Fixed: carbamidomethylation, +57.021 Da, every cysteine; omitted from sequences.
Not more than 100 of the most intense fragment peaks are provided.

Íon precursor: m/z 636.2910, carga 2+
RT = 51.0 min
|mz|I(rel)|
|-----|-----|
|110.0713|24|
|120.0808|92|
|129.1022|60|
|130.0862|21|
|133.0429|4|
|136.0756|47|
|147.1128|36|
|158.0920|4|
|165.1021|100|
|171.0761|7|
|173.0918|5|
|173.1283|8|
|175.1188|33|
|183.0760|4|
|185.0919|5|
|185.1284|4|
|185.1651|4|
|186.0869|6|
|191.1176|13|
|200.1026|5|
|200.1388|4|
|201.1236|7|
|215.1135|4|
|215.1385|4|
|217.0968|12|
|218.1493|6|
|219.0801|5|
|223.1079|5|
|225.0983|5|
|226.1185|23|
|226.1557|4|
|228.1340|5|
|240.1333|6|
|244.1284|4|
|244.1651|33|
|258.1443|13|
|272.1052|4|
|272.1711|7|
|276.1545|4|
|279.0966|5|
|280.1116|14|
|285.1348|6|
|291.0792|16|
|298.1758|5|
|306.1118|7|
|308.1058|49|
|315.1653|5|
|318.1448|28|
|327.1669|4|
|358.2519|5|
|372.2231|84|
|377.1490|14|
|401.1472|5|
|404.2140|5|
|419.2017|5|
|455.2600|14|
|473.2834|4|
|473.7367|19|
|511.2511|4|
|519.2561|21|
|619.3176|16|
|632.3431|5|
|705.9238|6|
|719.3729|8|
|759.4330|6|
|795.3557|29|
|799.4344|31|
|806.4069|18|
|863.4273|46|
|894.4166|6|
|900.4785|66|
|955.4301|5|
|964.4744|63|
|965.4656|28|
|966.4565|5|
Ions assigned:
mz,ion
147.1128,y1
372.2231,y3
519.2561,y4
632.3431,y5
719.3729,y6
806.4069,y7
863.4273,y8
964.4744,y9
308.1058,b2
129.1022,y1-H2O
130.0862,y1-NH3
258.1443,y2-NH3
455.2600,y4-CH4SO
799.4344,y8-CH4SO
900.4785,y9-CH4SO
473.7367,y9-H2O++
280.1116,a2
120.0808,imm(F)
133.0429,imm(C(cam))
Peptide: FCTGSSIM[Oxidation]PQK (0.99)
Modified residues: oxidation on M8
Precursor error: -0.9 ppm
Matched intensity: 51%
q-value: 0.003
Residues whose order the peaks leave open: F1-C2, P9-Q10

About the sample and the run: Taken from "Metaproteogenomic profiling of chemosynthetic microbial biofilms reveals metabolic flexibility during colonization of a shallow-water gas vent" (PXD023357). Sample details: organism: microbial mat metagenome (Epsilon- and Gammaproteobacteria); material: filamentous microbial biofilm; setting: shallow-water marine gas vent, about 3 m depth; extract: total protein, Laemmli buffer and urea, in-gel trypsin digest; method: label-free nanoLC-MS/MS, C18, Q Exactive HF, data-dependent acquisition. Protease: trypsin.